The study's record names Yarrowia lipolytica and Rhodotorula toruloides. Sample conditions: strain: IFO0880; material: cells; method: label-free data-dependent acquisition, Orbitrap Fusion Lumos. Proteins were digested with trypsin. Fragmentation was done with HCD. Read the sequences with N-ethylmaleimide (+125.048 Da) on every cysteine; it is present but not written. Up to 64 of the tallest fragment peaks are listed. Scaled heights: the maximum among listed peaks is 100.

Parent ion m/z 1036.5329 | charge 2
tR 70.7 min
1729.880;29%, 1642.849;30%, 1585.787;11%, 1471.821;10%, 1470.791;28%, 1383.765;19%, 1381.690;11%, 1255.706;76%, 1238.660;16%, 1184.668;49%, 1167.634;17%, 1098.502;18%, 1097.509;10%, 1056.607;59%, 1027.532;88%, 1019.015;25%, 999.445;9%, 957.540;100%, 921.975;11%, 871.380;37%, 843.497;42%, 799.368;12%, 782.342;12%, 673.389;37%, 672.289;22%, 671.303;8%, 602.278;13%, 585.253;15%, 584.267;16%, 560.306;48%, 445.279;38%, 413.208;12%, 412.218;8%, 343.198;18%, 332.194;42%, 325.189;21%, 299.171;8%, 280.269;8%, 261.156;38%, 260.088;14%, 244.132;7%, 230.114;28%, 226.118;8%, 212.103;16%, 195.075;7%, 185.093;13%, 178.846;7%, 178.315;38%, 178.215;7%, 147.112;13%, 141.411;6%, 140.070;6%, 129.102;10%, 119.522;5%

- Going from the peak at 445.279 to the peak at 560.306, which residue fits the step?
  Measured gap 115.027 versus residue mass 115.027: a match to aspartate (D).

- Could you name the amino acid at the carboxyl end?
  K, that is, lysine.

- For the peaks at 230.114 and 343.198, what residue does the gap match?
  Observed 113.084, residue mass 113.084, matched to leucine or isoleucine (L/I).

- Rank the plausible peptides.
  QTLSGDSQAQVNGLLDLANK (almost certain)

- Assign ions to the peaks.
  {"957.540": "y9", "1027.532": "precursor-H2O^2", "1255.706": "y12", "1056.607": "y10", "1184.668": "y11", "560.306": "y5", "843.497": "y8", "332.194": "y3", "445.279": "y4", "261.156": "y2", "673.389": "y6", "871.380": "b9-NH3", "1642.849": "y16", "1729.880": "y17", "230.114": "b2", "1470.791": "y14", "672.289": "b7-NH3", "325.189": "b3-H2O", "1383.765": "y13", "343.198": "b3", "1098.502": "b11-NH3", "1167.634": "y11-NH3", "584.267": "b6-H2O", "212.103": "b2-H2O", "585.253": "b6-NH3", "260.088": "internal SGD", "602.278": "b6", "147.112": "y1", "413.208": "b4-NH3", "799.368": "b8-H2O", "129.102": "y1-H2O", "999.445": "b10-NH3", "671.303": "b7-H2O", "412.218": "b4-H2O", "299.171": "internal AQV", "244.132": "y2-NH3"}